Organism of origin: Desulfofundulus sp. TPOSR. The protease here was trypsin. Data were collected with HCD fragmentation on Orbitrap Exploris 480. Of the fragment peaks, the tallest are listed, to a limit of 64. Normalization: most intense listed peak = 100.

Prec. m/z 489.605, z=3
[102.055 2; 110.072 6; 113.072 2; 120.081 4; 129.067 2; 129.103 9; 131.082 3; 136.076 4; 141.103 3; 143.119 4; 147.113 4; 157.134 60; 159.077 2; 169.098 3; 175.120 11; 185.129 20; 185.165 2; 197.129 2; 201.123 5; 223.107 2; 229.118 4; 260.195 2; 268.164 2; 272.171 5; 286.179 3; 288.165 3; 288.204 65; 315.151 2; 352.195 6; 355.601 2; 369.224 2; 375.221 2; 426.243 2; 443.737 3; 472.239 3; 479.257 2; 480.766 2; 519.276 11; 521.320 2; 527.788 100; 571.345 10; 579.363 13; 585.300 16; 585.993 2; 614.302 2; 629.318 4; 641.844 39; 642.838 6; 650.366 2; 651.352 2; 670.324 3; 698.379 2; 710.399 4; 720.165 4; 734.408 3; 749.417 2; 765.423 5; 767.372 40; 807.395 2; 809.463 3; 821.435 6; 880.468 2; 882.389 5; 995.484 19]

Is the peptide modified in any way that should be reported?
No.

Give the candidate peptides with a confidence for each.
#1 AILDPATRPEDLR (firm)

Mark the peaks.
102.055 immonium E; 141.103 internal PA-CO; 157.134 a2; 169.098 internal PA; 175.120 y1; 185.129 b2; 201.123 internal LD-CO; 229.118 internal LD; 288.204 y2; 426.243 internal PATR; 443.737 y7++; 479.257 y8++; 519.276 y9-NH3++; 527.788 y9++; 585.300 y10++; 629.318 y5; 641.844 y11++; 698.379 y12++

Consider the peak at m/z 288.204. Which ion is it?
The ion y2 gives the peak at m/z 288.204; it corresponds to the last 2 residues (LR), charge 1+.